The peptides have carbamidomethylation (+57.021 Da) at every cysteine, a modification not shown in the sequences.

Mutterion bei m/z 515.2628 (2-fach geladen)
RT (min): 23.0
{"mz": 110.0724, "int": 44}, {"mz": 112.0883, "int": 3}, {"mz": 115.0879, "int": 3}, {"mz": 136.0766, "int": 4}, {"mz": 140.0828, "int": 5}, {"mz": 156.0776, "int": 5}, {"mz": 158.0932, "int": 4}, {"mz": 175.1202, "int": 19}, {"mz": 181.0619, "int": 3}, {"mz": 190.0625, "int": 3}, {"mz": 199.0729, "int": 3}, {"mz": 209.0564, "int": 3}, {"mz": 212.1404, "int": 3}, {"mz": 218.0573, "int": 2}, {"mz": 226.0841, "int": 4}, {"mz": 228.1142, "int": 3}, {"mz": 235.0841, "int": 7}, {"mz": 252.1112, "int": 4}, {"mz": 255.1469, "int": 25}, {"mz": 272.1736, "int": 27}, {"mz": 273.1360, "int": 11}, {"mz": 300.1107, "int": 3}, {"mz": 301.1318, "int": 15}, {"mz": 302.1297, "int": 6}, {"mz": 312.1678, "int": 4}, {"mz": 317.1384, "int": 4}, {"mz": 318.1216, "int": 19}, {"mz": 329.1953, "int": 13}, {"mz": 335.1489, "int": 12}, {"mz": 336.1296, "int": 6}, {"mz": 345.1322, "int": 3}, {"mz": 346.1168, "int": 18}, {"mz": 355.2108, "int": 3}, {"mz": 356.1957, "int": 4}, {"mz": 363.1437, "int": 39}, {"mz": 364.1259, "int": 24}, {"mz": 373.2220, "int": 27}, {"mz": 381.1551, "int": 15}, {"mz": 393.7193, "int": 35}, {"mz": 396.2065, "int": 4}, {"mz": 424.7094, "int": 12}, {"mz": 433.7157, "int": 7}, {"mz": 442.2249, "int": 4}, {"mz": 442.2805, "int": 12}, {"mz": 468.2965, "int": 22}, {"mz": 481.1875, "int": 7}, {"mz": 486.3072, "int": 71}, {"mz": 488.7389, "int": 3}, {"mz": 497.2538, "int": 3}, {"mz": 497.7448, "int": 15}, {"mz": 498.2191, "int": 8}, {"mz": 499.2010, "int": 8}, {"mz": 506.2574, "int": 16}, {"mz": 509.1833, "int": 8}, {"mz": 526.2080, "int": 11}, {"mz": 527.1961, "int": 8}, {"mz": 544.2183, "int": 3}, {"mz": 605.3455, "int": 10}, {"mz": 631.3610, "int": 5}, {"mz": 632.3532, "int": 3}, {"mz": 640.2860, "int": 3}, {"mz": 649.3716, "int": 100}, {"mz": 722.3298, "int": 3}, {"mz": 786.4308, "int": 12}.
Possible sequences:
1. ENHYLTPR	99%
Calculated mass: 1028.5039 Da
Explained intensity: 70%
Bond coverage: 6 of 7
Protein: Pleckstrin homology domain-containing family S member 1 (PLEKHS1, Q5SXH7)
Protein positions: 206-213
Labelled peaks:
110.0724,immonium H
112.0883,immonium R-NH3
136.0766,immonium Y
158.0932,y1-NH3
175.1202,y1
226.0841,b2-H2O
252.1112,internal NH
255.1469,y2-NH3
272.1736,y2
273.1360,internal HY-CO
301.1318,internal HY
355.2108,y3-H2O
356.1957,y3-NH3
363.1437,b3-H2O
364.1259,b3-NH3
373.2220,y3
381.1551,b3
393.7193,y6 2+
442.2249,y7-NH3 2+
468.2965,y4-H2O
486.3072,y4
506.2574,parent-H2O 2+
526.2080,b4-H2O
527.1961,b4-NH3
544.2183,b4
631.3610,y5-H2O
649.3716,y5
786.4308,y6

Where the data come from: The biological source of the sample is Homo sapiens. Fragmentation: HCD.